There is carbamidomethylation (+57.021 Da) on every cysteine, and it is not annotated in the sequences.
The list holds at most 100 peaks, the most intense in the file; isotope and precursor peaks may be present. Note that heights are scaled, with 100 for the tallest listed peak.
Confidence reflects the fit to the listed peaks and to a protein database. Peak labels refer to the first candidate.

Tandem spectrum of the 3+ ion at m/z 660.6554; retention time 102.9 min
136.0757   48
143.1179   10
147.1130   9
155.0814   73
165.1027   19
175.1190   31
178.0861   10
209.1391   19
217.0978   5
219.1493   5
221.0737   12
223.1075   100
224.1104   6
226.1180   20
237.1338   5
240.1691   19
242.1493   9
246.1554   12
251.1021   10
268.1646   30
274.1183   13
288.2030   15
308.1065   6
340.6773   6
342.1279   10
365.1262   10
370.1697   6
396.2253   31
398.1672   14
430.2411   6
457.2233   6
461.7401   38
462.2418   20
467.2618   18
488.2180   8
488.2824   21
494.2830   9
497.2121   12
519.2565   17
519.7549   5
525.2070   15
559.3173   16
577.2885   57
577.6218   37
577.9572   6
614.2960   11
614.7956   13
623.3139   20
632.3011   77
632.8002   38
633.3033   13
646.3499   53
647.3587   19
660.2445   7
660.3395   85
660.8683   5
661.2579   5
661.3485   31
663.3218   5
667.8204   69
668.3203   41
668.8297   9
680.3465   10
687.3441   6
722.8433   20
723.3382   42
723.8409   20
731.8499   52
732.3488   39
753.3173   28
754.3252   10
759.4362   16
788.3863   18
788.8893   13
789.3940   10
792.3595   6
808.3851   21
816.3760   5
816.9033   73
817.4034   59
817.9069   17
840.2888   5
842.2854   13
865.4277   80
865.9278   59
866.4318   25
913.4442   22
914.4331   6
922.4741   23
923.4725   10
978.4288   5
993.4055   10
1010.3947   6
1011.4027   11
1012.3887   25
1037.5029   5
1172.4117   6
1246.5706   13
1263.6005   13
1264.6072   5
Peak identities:
175.1190	y1 +R
494.2830	y3 +RY
680.3465	y5 +GE
340.6773	y5²⁺
922.4741	y7 +LE
461.7401	y7²⁺
1037.5029	y8 +D
519.2565	y8²⁺
1263.6005	y10 +PE
632.3011	y10²⁺
667.8204	y11²⁺ +A
731.8499	y12²⁺ +Q
788.3863	y13²⁺ +I
816.9033	y14²⁺ +G
865.4277	y15²⁺ +P
577.2885	y15³⁺
251.1021	b2 +SY
663.3218	y5-NH3
792.3595	y6-NH3
1246.5706	y10-NH3
722.8433	y12-H2O²⁺
723.3382	y12-NH3²⁺
808.3851	y14-NH3²⁺
223.1075	a2
155.0814	internal-PG
242.1493	internal-IQ
268.1646	internal-PGI
342.1279	internal-PED
396.2253	internal-PGIQ
467.2618	internal-PGIQA
136.0757	Y immonium
224.1104	a2 isotope
462.2418	y7²⁺ isotope
519.7549	y8²⁺ isotope
577.6218	y15³⁺ isotope
577.9572	y15³⁺ 2nd isotope
632.8002	y10²⁺ isotope
633.3033	y10²⁺ 2nd isotope
668.3203	y11²⁺ isotope
723.8409	y12-NH3²⁺ isotope
732.3488	y12²⁺ isotope
788.8893	y13²⁺ isotope
789.3940	y13²⁺ 2nd isotope
817.4034	y14²⁺ isotope
817.9069	y14²⁺ 2nd isotope
865.9278	y15²⁺ isotope
866.4318	y15²⁺ 2nd isotope
923.4725	y7 isotope
1264.6072	y10 isotope
Interpretation: SYPGIQAPEDLEGERYR
Confidence: 0.99
Modified residues: none; Elemental formula: C86H130N24O30; Matched intensity: 67%; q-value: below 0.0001

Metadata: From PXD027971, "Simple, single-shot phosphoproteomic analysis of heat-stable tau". Organisms in this study: Macaca mulatta and Rattus norvegicus. Heat-stable (boiled, high salt, beta-mercaptoethanol) brain lysate; DTT or TCEP reduction, iodoacetamide alkylation, trypsin digestion, C18 desalting; total or TiO2-enriched phosphopeptides; nanoAcquity C18 140 min gradient, Q Exactive Plus, top-20 DDA HCD. Sample conditions: material: dorsolateral prefrontal cortex; time: 15.5 years of age; age group: young; extract: heat-stable fraction, total lysate (unenriched). The digesting enzyme was trypsin.